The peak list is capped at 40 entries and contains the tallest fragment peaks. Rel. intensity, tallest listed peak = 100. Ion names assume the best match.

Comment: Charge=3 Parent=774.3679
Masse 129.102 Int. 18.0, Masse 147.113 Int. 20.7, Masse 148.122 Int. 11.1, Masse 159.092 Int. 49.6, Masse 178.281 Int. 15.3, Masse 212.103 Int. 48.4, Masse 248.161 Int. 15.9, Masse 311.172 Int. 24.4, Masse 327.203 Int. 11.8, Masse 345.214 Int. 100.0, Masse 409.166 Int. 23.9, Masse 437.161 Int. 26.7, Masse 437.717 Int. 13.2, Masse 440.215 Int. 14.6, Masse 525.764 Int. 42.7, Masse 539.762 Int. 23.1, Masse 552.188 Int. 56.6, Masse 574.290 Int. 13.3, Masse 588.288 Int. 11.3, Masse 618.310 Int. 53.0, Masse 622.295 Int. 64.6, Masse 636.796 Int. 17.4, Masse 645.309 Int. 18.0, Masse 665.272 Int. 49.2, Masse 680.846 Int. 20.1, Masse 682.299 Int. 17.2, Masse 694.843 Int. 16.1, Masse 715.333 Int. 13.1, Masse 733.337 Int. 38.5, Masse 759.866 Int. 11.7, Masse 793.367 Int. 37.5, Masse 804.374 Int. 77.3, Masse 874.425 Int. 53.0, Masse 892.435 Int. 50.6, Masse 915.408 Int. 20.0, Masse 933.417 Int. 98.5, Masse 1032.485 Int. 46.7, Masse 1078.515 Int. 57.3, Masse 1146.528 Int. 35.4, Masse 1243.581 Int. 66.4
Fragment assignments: 147.113 is y1, 248.161 is y2, 345.214 is y3, 618.310 is y6, 733.337 is y7, 804.374 is y8, 933.417 is y9, 1032.485 is y10, 1146.528 is y11, 1243.581 is y12, 622.295 is y12(2+), 715.333 is y13(2+), 437.161 is b4, 552.188 is b5, 665.272 is b6, 793.367 is b7, 892.435 is b8, 1078.515 is b9, 539.762 is b9(2+), 588.288 is b10(2+), 645.309 is b11(2+), 694.843 is b12(2+), 129.102 is y1-H2O, 327.203 is y3-H2O, 915.408 is y9-H2O, 874.425 is b8-H2O, 437.717 is b8-H2O(2+), 636.796 is b11-NH3(2+), 409.166 is a4, 212.103 is internal PN, 311.172 is internal PNV, 440.215 is internal PNVE, 159.092 is W immonium
Candidate peptides: {"[Gln->pyro-Glu]-QGMHDLKVWPNVEADGSEPTK": "very high"}
Mods: cyclisation to pyroglutamate on the N-terminus
Elemental formula: C101H153N27O34S
Calculated monoisotopic mass: 2320.0794 Da
Intensity explained: 91%
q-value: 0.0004

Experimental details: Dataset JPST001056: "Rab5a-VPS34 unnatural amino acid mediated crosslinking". This sample is of Homo sapiens origin. Recombinant Rab5a(Q79L, S84BrCO6K)-GTP incubated with VPS34 or complex II; crosslinked product excised from SDS-PAGE gel (~126 kDa), in-gel digested; LC-MS/MS on Orbitrap Fusion Lumos for crosslink identification. Experimental condition: material: SDS-PAGE gel band of crosslinked product (~126 kDa); treatment: crosslinking with Rab5a(Q79L)-GTP carrying BrCO6K at position 84; crosslinking partner: VPS34 complex II. Digestion: trypsin. The peptides were measured on Orbitrap Fusion Lumos.